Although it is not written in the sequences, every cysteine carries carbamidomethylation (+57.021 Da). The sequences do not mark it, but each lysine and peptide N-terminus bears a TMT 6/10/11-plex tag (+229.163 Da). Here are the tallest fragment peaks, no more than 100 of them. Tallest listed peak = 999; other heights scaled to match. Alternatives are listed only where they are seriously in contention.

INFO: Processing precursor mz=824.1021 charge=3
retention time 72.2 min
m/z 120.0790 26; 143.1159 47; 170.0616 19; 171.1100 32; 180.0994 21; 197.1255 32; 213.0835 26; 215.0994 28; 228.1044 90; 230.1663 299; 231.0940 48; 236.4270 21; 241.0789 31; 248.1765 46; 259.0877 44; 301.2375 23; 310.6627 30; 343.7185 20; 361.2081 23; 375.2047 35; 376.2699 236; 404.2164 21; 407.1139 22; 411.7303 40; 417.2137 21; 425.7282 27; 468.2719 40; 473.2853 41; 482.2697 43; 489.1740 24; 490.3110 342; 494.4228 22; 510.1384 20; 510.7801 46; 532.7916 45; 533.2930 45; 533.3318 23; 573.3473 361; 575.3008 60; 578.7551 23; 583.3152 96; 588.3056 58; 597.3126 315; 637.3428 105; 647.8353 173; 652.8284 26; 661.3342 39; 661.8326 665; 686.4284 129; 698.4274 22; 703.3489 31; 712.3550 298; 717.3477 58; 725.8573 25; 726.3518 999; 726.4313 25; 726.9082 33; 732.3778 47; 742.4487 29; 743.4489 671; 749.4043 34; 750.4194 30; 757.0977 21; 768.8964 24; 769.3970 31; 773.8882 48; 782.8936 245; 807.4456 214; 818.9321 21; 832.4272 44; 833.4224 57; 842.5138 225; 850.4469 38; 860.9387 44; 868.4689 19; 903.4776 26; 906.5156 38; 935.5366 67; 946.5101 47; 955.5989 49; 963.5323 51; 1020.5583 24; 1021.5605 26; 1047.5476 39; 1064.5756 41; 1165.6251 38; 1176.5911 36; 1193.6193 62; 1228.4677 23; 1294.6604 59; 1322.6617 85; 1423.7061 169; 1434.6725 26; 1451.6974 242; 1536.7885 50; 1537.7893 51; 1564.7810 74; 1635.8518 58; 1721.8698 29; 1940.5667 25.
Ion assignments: y1 +K (376.2699) | y2 +N (490.3110) | y3 +M[Oxidation] (637.3428) | y4 +L (750.4194) | y5 +G (807.4456) | y6 +V (906.5156) | b2 +FR (533.3318) | b4 +SE (749.4043) | b4++ (375.2047) | b5 +T (850.4469) | b5++ (425.7282) | b6 +I (963.5323) | b6++ (482.2697) | b7 +T (1064.5756) | b7++ (532.7916) | b8 +E (1193.6193) | b8++ (597.3126) | b9 +E (1322.6617) | b9++ (661.8326) | b10 +E (1451.6974) | b10++ (726.3518) | b11 +L (1564.7810) | b11++ (782.8936) | b12++ +V (832.4272) | b13++ +G (860.9387) | y2-NH3 (473.2853) | y3-CH4SO (573.3473) | y3-NH3++ (310.6627) | y4-CH4SO (686.4284) | y5-CH4SO (743.4489) | y6-CH4SO (842.5138) | y7-CH4SO (955.5989) | b4-NH3 (732.3778) | b5-NH3 (833.4224) | b5-NH3++ (417.2137) | b6-NH3 (946.5101) | b8-NH3 (1176.5911) | b8-H2O++ (588.3056) | b9-H2O++ (652.8284) | b10-NH3 (1434.6725) | b10-H2O++ (717.3477) | b11-H2O++ (773.8882) | a6 (935.5366) | a8 (1165.6251) | a9 (1294.6604) | a10 (1423.7061) | a11 (1536.7885) | int. GL-CO (143.1159) | int. GL (171.1100) | int. ET-H2O (213.0835) | int. ET (231.0940) | int. EE-H2O (241.0789) | int. EE (259.0877) | int. TEEE (489.1740) | imm F (120.0790) | tag ion (230.1663) | b7++ isotope (533.2930) | a11 isotope (1537.7893)
Peptide: FRSETITEEELVGLM[Oxidation]NK (99%)
Matched intensity: 80%
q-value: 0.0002
Neutral mass: 2469.284 Da
Order not fixed by the main ion series: F1-R2, S3-E4

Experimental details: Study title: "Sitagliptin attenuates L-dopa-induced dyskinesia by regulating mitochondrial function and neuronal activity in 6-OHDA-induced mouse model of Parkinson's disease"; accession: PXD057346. The specimen is from Mus musculus. Sample conditions: run type: fraction series; material: striatum; mixed conditions: vehicle + L-dopa and sitagliptin + L-dopa; fraction: fraction 03. Digestion protease: trypsin. Acquisition details: instrument Orbitrap Exploris 240, fragmentation HCD.